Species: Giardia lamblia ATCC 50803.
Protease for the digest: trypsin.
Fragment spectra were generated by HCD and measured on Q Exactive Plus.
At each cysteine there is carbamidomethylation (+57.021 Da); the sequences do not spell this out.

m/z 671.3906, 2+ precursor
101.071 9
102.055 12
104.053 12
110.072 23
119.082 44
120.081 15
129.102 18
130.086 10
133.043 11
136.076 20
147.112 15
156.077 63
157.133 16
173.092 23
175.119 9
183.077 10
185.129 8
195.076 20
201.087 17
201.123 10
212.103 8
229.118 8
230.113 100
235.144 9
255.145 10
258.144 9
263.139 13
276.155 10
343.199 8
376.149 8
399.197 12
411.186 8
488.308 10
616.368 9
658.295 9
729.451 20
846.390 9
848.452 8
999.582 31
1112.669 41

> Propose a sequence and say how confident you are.
TQLGNVLQLVEK
Match probability: 99%

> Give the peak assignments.
imm Q (101.07), imm E (102.06), y1-H2O (129.10), y1-NH3 (130.09), y1 (147.11), b2-H2O (212.10), b2 (230.11), y2-H2O (258.14), y2 (276.16), b3 (343.20), y4 (488.31), y5 (616.37), y6 (729.45), y9 (999.58), y10 (1112.67)

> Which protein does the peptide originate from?
Alpha-snap (GL50803_0010856, A0A644EZI2, Giardia intestinalis), residues 168 to 179.

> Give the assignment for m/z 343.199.
You are looking at b3 at m/z 343.199, which corresponds to the first 3 residues (TQL), charge 1+.

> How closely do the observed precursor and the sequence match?
The calculated m/z is 671.3905, so the error is +0.2 ppm.

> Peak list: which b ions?
b2 and b3.